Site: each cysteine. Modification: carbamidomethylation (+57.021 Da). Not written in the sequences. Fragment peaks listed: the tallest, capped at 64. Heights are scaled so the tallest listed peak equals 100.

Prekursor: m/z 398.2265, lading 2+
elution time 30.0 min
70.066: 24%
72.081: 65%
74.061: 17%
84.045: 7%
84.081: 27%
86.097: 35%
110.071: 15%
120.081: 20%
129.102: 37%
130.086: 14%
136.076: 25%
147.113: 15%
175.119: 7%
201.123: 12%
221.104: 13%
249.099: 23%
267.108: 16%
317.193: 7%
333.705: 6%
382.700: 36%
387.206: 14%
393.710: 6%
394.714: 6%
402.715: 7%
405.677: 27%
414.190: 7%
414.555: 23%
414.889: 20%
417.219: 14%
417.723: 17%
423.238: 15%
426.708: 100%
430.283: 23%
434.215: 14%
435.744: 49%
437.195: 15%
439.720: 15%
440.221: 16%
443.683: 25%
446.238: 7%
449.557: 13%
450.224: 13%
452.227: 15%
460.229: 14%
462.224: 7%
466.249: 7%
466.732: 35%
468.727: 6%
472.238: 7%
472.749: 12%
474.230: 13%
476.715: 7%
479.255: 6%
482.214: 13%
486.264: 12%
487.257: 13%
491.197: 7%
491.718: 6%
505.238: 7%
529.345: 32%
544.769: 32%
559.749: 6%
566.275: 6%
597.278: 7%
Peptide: EHVIAAR [fairly high]
Calculated monoisotopic mass: 794.4399 Da
Precursor error: -1.8 ppm
Explained intensity: 19%
Source protein: Acetyl-coa carboxylase (ACC, B5YMF5)
Precursor neutral mass: 794.438 Da
Order not fixed by the main ion series: V3-I4
Peak labels:
72.081 → imm(V)
84.045 → imm(E-H2O)
86.097 → imm(L/I)
110.071 → imm(H)
175.119 → y(1)
249.099 → b(2)-H2O
267.108 → b(2)
317.193 → y(3)
333.705 → y(6)^2+
529.345 → y(5)

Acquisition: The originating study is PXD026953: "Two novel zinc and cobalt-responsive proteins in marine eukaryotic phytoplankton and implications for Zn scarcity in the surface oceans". The study asks how marine diatoms respond at the proteome level to scarce zinc and cobalt, and identifies two Zn/Co responsive proteins (ZCRP-A and ZCRP-B). In this dataset, Thalassiosira pseudonana cultures grown with added zinc (no cobalt) or with a range of added cobalt (no zinc) were analysed by label-free global proteomics. Recorded for this sample: organism: Thalassiosira pseudonana; strain: CCMP1335; material: whole cells; treatment: zinc added (no cobalt); time: log phase; medium: EDTA-buffered trace metal seawater medium. Digest: trypsin. MS used: Q Exactive.